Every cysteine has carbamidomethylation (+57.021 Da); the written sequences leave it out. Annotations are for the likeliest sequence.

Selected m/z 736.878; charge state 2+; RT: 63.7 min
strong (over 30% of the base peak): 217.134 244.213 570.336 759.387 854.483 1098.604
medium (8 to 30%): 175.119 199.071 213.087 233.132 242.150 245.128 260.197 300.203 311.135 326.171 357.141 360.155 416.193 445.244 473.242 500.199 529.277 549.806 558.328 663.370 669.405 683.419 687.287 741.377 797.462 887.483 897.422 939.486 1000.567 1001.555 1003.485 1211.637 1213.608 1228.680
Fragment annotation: 175.119 -> y1 | 570.336 -> y5 | 683.419 -> y6 | 797.462 -> y7 | 854.483 -> y8 | 1001.555 -> y9 | 1098.604 -> y10 | 549.806 -> y10^2 | 199.071 -> b2-18 | 357.141 -> b4-18 | 416.193 -> int. PFGN | 529.277 -> int. PFGNI
Leading candidate: ESGTPFGNIPANIR
Assignment confidence: confident, 99%
Modifications: none | Formula: C64H101N19O21 | Calculated monoisotopic mass: 1471.7419 Da | From protein: ATP-binding cassette protein, putative (EHI_047760, B1N459) | Position in protein: 139-152 | Residues whose order the peaks leave open: E1-T4, P10-I13

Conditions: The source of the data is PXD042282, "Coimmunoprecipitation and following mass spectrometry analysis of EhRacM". Sample species: Entamoeba histolytica HM-1:IMSS. Sample conditions: strain: HM-1:IMSS; material: trophozoites; genotype: HA-EhRacM overexpression; treatment: DSP crosslinking; medium: BIS medium; extract: anti-HA co-immunoprecipitation eluate. Cleavage enzyme: trypsin. Instrument for these spectra: Orbitrap Fusion Lumos.